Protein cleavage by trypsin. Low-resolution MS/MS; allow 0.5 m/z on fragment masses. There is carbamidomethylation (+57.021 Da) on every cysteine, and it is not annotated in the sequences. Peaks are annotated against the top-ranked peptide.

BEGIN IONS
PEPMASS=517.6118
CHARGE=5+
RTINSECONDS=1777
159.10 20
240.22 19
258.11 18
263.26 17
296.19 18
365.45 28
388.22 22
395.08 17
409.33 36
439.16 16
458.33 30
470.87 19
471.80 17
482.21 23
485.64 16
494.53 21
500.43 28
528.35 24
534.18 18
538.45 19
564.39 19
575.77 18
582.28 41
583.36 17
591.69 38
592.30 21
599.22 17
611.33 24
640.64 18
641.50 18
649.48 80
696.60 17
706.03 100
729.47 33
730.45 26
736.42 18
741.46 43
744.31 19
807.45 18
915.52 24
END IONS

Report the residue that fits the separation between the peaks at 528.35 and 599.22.
The residue matching the gap of 70.87 is alanine (A), residue mass 71.04.

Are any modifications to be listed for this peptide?
No, nothing to report.

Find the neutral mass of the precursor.
That works out to 2583.023 Da: (m/z − 1.00728) × 5.

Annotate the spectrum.
388.22 = y3 +IQK | 263.26 = y4 2+ +H | 582.28 = y5 +G | 729.47 = y6 +F | 365.45 = y6 2+ | 915.52 = y8 +GE | 458.33 = y8 2+ | 538.45 = y9 2+ +C | 807.45 = y13 2+ | 528.35 = b4 | 599.22 = b5 +A | 564.39 = y5-H2O | 258.11 = b2-H2O or y2-NH3 | 583.36 = y5 iso1

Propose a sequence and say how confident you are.
  DCDHADEQKCYSCGEFGHIQK (99%)

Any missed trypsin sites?
1 altogether: after K9.